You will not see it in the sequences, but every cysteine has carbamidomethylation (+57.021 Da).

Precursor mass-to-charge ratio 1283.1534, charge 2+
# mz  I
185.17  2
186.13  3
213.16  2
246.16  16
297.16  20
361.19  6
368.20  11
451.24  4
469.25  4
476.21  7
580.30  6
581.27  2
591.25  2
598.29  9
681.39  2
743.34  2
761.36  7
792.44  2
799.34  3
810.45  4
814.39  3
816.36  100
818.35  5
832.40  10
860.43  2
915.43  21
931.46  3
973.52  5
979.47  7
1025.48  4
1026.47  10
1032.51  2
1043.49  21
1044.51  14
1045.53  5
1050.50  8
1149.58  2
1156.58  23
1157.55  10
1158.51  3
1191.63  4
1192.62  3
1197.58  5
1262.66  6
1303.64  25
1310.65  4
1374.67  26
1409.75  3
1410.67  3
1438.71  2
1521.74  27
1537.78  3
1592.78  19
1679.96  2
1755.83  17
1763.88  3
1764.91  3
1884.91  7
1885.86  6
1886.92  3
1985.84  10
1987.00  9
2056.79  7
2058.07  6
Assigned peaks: 246.16 y2 +AR, 361.19 y3 +D, 476.21 y4 +D, 591.25 y5 +D, 816.36 y7 +PQ, 915.43 y8 +V, 1043.49 y9 +Q, 1156.58 y10 +I, 1303.64 y11 +F, 1374.67 y12 +A, 1521.74 y13 +F, 761.36 y13++, 1592.78 y14 +A, 1755.83 y15 +Y, 1884.91 y16 +E, 213.16 b2 +VL, 681.39 b7, 810.45 b8 +E, 973.52 b9 +Y, 1191.63 b11 +AF, 1262.66 b12 +A, 1409.75 b13 +F, 799.34 y7-NH3, 1025.48 y9-H2O, 1026.47 y9-NH3, 792.44 b8-H2O, 185.17 a2, 297.16 int(PAQ), 368.20 int(PAQA), 469.25 int(PAQAT), 598.29 int(PAQATE)
Proposed peptides:
  VLPAQATEYAFAFIQVPQDDDAR, 0.99
Modified residues: none | Molecular formula: C116H173N29O37 | Error: +14.6 ppm | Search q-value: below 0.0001 | Organism: Homo sapiens | Neutral mass: 2564.292 Da

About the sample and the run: Material from Homo sapiens was analysed. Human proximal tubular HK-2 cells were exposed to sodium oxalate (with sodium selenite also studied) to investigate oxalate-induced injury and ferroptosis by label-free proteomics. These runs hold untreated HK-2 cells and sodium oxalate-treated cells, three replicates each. Sample details: strain: HK-2; material: cells; treatment: sodium oxalate. Proteins were digested with trypsin. Note that the data were acquired on Q Exactive with HCD fragmentation.